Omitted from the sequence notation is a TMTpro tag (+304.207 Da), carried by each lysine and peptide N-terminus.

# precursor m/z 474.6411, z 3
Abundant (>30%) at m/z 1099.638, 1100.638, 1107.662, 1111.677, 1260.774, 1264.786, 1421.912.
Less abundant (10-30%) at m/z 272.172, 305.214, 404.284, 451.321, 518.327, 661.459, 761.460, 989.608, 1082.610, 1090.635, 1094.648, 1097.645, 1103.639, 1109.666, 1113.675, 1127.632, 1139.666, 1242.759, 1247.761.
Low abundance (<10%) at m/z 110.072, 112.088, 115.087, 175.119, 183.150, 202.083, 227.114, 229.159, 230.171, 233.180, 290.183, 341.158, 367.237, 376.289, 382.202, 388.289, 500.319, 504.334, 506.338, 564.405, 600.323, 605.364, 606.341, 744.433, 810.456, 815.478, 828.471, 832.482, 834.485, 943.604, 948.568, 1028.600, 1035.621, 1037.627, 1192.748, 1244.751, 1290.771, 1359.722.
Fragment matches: 112.088 (immonium R-NH3) | 305.214 (cleaved tag) | 376.289 (a1) | 404.284 (b1) | 451.321 (y1) | 500.319 (b2-H2O) | 518.327 (b2) | 564.405 (y2) | 605.364 (b3) | 661.459 (y3) | 744.433 (b4-NH3) | 761.460 (b4) | 1421.912 (precursor)
Possible sequences:
#1 VNSRPIK, 90%
Modified residues: only the fixed ones
Error: +0.2 ppm
Backbone bonds with an ion: 6 of 6
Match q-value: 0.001
Protein: Titin (TTN, Q8WZ42)
Location: 15261-15267
Protein's organism: Homo sapiens
Precursor neutral mass: 1420.901 Da
Order taken from the database: none

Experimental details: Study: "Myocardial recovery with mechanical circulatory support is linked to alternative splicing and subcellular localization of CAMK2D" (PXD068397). Source organism: Homo sapiens. Proteolysis was carried out with trypsin. The peptides were measured on Q Exactive HF-X. Charge deconvolution was applied to those fragments whose charge was readable.